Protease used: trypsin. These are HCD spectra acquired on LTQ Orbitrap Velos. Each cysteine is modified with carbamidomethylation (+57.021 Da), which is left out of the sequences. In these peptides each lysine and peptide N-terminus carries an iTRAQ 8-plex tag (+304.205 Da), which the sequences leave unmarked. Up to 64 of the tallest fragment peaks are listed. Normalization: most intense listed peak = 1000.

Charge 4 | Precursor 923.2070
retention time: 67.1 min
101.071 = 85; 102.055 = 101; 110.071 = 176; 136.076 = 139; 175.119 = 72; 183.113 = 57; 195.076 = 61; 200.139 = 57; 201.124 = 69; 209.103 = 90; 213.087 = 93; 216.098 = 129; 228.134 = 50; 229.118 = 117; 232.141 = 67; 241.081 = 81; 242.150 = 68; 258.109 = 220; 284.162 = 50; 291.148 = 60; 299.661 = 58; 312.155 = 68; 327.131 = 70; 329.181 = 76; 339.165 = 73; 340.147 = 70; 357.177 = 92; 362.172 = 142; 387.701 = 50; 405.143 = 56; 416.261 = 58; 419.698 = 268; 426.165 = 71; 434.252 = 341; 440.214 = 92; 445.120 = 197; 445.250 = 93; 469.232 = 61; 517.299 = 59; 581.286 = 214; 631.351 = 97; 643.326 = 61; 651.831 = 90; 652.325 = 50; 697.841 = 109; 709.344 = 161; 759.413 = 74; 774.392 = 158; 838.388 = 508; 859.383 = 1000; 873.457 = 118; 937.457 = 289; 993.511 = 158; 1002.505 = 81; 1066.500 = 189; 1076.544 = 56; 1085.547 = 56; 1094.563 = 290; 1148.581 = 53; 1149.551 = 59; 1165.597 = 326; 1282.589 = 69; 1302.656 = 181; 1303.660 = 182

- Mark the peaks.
  175.119 y1, 232.141 y2, 416.261 y4, 517.299 y5, 631.351 y6, 759.413 y7, 993.511 y9, 1094.563 y10, 1165.597 y11, 1302.656 y12, 651.831 y12²⁺, 1148.581 y20²⁺, 434.252 b1, 581.286 b2, 709.344 b3, 838.388 b4, 937.457 b5, 1066.500 b6, 1076.544 y10-H2O, 643.326 y12-NH3²⁺, 1303.660 y23-H2O²⁺, 774.392 b4-CH4SO, 873.457 b5-CH4SO, 1002.505 b6-CH4SO, 1149.551 b7-H2O, 200.139 int NL-CO, 201.124 int EV-CO, 209.103 int HA, 216.098 int TN, 228.134 int NL, 229.118 int EV, 242.150 int LQ, 258.109 int QE, 329.181 int TNL, 339.165 int QEV-H2O, 357.177 int QEV, 362.172 int VFD, 405.143 int M[Oxidation]QE, 426.165 int FDY, 101.071 immonium Q, 102.055 immonium E, 110.071 immonium H, 136.076 immonium Y, 652.325 y12²⁺ iso1

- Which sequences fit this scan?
  EM[Oxidation]QEVETNLQEVVFDYLHATAYQNTALGR, 0.99